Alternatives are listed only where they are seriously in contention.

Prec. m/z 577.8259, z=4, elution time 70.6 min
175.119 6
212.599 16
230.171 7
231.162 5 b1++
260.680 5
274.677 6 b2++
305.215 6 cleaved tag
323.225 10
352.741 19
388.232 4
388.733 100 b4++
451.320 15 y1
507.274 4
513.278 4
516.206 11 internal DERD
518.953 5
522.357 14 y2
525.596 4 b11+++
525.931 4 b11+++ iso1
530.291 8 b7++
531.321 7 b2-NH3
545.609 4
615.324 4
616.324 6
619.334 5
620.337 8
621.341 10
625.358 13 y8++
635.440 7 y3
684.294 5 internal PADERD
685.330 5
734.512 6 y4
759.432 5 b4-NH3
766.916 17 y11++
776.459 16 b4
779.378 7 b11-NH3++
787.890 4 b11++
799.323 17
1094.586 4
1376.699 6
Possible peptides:
- (tmtpro)-RSLDPADERDDVLAK(tmtpro)	high, 99%
PTMs: a TMTpro tag on the N-terminus and a TMTpro tag on K15
Elemental formula: C86[13C]14H168N24[15N]4O33
Calculated mass: 2307.2680 Da
Explained intensity: 63%
Bonds covered: 8 of 14
Organism: Mus musculus
Order taken from the database: L3-D4, P5-D7, E8-D11

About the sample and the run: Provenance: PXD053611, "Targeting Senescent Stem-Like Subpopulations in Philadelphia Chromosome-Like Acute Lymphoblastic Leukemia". Sample from Mus musculus. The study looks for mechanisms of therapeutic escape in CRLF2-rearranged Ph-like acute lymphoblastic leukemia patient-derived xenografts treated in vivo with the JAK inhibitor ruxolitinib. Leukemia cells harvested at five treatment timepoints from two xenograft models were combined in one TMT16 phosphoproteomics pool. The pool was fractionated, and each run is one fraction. Recorded for this sample: run type: fraction series; material: leukemia cells from xenograft; health: CRLF2-rearranged Ph-like B-cell acute lymphoblastic leukemia; treatment: ruxolitinib in vivo; extract: TiO2 phosphopeptide enrichment; mixed channels: ruxolitinib 0, 3, 7, 28, 56 days in two xenograft models; fraction: 13. Cleaved with trypsin. Note that the data were acquired on Q Exactive HF with HCD fragmentation.